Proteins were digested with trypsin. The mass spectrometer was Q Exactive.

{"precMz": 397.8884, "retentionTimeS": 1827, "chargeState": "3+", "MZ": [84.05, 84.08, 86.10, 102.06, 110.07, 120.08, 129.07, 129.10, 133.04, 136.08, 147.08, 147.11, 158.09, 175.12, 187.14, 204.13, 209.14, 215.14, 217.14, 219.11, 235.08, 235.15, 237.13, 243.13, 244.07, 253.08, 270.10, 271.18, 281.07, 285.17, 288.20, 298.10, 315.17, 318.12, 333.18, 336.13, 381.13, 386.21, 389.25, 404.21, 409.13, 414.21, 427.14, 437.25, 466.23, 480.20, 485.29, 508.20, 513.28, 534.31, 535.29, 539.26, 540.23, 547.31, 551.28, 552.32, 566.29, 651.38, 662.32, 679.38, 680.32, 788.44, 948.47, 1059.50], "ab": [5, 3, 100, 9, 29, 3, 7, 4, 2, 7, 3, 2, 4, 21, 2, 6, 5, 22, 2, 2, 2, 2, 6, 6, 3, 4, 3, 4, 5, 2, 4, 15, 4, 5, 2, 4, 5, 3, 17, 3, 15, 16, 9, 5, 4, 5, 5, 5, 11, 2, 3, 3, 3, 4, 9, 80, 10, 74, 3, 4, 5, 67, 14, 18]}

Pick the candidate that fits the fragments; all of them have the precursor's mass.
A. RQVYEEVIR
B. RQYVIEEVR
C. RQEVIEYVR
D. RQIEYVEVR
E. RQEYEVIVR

Best fit: C

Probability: 99%
Fragment annotation: 86.10 imm. L/I; 175.12 y(1); 414.21 b(3); 513.28 b(4); 566.29 y(4); 102.06 imm. E; 136.08 imm. Y; 437.25 y(3); 485.29 a(4); 84.05 imm. E-H2O; 158.09 y(1)-NH3; 679.38 y(5); 386.21 a(3); 285.17 b(2)
Looks chimeric with: LEC(cam)HVYTIR [z=3] - 243.13 b(2); 288.20 y(2); 389.25 y(3); 540.23 b(4); 552.32 y(4); 651.38 y(5); 788.44 y(6); 948.47 y(7)